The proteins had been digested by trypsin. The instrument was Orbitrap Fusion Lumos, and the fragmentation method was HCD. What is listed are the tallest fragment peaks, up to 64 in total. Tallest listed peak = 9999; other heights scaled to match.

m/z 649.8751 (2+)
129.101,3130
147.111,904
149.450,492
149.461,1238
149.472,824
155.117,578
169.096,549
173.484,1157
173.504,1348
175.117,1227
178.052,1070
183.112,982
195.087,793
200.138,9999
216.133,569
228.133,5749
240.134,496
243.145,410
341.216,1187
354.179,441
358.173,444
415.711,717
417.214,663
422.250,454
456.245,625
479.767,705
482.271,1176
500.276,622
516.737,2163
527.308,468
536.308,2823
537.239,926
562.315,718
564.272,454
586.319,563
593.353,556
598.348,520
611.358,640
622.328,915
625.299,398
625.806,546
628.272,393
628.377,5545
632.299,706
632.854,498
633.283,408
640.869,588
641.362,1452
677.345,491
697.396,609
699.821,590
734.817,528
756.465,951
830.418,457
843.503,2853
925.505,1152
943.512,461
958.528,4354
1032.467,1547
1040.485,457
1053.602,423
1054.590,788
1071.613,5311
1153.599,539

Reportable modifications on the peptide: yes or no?
No modifications to list.

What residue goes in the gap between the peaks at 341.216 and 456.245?
Gap of 115.029 observed, consistent with residue mass 115.027 for aspartate (D).

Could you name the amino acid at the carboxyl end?
Lysine (K).

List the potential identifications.
NILDSKPAANKK - 99%

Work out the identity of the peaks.
a2 at 200.138 | b2 at 228.133 | y6 at 628.377 | y10 at 1071.613 | y9 at 958.528 | y1-H2O at 129.101 | y8 at 843.503 | y10++ at 536.308 | prec-NH3++ at 641.362 | b3 at 341.216 | PAANK internal at 482.271 | y7 at 756.465 | y1 at 147.111 | y10-NH3 at 1054.590 | y9++ at 479.767 | y6-NH3 at 611.358 | b4 at 456.245 | prec-H2O++ at 640.869 | SK internal at 216.133 | PA internal at 169.096 | PAA internal at 240.134 | y10-H2O++ at 527.308 | y8++ at 422.250 | y10-H2O at 1053.602 | NK internal at 243.145